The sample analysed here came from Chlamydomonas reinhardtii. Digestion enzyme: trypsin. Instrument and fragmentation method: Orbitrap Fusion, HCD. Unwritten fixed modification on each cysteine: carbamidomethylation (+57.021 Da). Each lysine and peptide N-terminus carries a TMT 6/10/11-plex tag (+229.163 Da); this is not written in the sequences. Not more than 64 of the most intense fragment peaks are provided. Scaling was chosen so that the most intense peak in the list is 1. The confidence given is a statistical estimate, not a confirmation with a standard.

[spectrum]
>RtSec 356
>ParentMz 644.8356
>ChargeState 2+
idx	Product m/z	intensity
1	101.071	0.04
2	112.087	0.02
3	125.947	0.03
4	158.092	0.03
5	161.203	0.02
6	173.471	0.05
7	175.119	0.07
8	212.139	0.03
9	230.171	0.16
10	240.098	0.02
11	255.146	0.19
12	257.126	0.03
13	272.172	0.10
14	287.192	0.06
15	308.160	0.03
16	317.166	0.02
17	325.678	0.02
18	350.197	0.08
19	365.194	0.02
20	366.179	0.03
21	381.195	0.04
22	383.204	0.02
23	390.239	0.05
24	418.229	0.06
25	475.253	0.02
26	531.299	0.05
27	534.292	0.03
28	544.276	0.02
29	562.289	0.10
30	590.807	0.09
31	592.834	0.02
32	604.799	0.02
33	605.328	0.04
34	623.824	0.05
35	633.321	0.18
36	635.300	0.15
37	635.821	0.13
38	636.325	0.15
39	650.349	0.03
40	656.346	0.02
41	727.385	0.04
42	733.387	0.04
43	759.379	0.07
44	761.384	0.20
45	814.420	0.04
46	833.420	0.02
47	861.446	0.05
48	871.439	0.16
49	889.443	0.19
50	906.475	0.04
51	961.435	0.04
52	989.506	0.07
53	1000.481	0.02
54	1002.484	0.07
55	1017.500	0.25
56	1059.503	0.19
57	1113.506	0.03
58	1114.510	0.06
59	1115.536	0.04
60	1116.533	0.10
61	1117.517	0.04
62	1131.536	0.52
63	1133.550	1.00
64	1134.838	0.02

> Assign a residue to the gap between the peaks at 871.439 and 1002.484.
The two peaks differ by 131.045; this matches methionine (M), residue mass 131.040.

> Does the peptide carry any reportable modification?
None.

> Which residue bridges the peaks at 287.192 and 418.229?
The gap comes to 131.037. The residue that fits is methionine (M), residue mass 131.040.

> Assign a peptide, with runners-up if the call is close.
GMGSAQQQPR (confidence 0.99)

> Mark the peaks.
y1 at 175.119, y2 at 272.172, y5 at 656.346, y6 at 727.385, y7 at 814.420, y8 at 871.439, y9 at 1002.484, b1 at 287.192, b2 at 418.229, b3 at 475.253, b4 at 562.289, b5 at 633.321, b6 at 761.384, b7 at 889.443, b8 at 1017.500, y1-NH3 at 158.092, y2-NH3 at 255.146, y3-NH3 at 383.204, b4-H2O at 544.276, b8-NH3 at 1000.481, a2 at 390.239, a4 at 534.292, a5 at 605.328, a6 at 733.387, a7 at 861.446, a8 at 989.506, precursor-NH3^2+ at 636.325, Q immonium at 101.071, R-NH3 immonium at 112.087, intact tag at 230.171

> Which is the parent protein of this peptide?
Uncharacterized protein (CHLRE_06g278212v5, A0A2K3DP61), residues 648 to 657.

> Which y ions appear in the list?
y1, y2, y5, y6, y7, y8 and y9.

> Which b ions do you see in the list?
b1, b2, b3, b4, b5, b6, b7 and b8.